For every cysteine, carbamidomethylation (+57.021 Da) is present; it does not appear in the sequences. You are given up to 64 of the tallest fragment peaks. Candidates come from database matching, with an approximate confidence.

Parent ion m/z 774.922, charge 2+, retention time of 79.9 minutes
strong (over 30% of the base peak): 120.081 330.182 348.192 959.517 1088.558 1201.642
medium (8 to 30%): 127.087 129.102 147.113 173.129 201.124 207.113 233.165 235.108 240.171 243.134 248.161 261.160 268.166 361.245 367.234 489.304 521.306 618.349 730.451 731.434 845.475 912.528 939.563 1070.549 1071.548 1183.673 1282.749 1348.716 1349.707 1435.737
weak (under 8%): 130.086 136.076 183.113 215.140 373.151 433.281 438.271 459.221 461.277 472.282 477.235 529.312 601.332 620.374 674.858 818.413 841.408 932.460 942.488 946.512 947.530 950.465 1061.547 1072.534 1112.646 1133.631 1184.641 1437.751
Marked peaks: 147.113 y1 +K; 248.161 y2 +T; 361.245 y3 +L; 489.304 y4 +Q; 618.349 y5 +E; 731.434 y6 +L; 845.475 y7 +N; 959.517 y8 +N; 1088.558 y9 +E; 1201.642 y10 +L; 601.332 y10 2+; 1348.716 y11 +F; 674.858 y11 2+; 1435.737 y12 +S; 201.124 b2 +IS; 348.192 b3 +F; 461.277 b4 +L; 818.413 b7 +ENN; 129.102 y1-H2O; 130.086 y1-NH3; 472.282 y4-NH3; 942.488 y8-NH3; 1070.549 y9-H2O; 183.113 b2-H2O; 330.182 b3-H2O; 173.129 a2; 433.281 a4; 207.113 int SF-CO; 215.140 int LT; 233.165 int FL-CO; 235.108 int SF; 243.134 int LE; 261.160 int FL; 477.235 int SFLE; 120.081 imm. F; 1071.548 y9-H2O isotope
Ranking:
1) ISFLENNLEQLTK (near certain, 99%)
Mods: none
Molecular formula: C69H113N17O23
Neutral mass: 1547.829 Da
Stretches of unproven order: none

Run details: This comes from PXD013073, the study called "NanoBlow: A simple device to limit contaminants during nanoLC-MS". Sample from Mus musculus. Conditions of this sample: material: brain tryptic digest; dose: 100 ng peptide injected. The proteins underwent trypsin digestion. Spectra were acquired by HCD fragmentation; the instrument was Q Exactive.